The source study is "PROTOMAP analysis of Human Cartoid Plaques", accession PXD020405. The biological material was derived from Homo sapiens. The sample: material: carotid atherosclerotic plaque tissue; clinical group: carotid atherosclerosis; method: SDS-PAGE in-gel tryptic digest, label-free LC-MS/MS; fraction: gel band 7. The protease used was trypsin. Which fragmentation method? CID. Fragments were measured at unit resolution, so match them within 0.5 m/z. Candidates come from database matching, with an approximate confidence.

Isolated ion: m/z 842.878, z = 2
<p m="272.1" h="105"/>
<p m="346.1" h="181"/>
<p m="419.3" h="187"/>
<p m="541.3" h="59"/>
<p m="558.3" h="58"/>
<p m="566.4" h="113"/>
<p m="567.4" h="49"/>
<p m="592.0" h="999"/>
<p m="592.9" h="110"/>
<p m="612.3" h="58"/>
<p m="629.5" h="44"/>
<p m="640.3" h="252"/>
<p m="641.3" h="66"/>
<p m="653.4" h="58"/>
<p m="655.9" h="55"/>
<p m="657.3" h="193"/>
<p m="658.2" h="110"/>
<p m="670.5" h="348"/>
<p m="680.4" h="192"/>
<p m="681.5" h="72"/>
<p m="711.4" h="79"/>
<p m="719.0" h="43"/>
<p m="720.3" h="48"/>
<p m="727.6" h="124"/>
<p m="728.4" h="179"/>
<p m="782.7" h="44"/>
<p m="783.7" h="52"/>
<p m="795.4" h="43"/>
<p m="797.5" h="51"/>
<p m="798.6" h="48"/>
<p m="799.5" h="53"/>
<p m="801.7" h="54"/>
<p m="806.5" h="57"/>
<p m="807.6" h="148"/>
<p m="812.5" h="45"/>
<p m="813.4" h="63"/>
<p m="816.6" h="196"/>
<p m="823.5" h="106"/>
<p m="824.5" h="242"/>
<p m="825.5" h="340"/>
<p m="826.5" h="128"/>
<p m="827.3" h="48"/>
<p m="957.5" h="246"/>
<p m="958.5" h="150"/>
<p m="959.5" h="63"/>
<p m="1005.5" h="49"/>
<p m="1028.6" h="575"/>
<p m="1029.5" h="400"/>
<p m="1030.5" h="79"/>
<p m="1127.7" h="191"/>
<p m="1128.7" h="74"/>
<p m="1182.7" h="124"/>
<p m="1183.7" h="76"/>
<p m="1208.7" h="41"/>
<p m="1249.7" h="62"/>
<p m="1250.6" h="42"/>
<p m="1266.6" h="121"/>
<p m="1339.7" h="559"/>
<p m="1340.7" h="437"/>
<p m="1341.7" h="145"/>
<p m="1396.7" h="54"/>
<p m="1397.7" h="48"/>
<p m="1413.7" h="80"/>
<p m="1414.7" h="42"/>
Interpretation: C(pam)GNPDVANYNFFPR (likely, 75%) / none of these (long shot, 25%)
Observed mass: 1683.741 Da
Fragment ions: 1028.6 is y8+, 1339.7 is y11+, 1340.7 is y11+ 13C, 1029.5 is y8+ 13C, 670.5 is y11++, 825.5 is y6-H2O+, 640.3 is b6-NH3+, 957.5 is y7+, 824.5 is b8-H2O+, 657.3 is b6+, 680.4 is y5+, 1127.7 is y9+, 419.3 is y3+, 346.1 is b3+, 728.4 is b7+, 958.5 is y7+ 13C, 727.6 is y12++, 1266.6 is b11+, 566.4 is y4+, 658.2 is b6+ 13C, 272.1 is y2+, 1413.7 is b12+, 711.4 is b7-NH3+, 1128.7 is y9+ 13C, 681.5 is y5+ 13C, 641.3 is b6-NH3+ 13C, 1249.7 is b11-NH3+, 541.3 is b5-NH3+, 558.3 is b5+, 1396.7 is b12-NH3+, 1005.5 is b9+, 567.4 is y4+ 13C, 1397.7 is b12-NH3+ 13C, 1250.6 is b11-NH3+ 13C, 1414.7 is b12+ 13C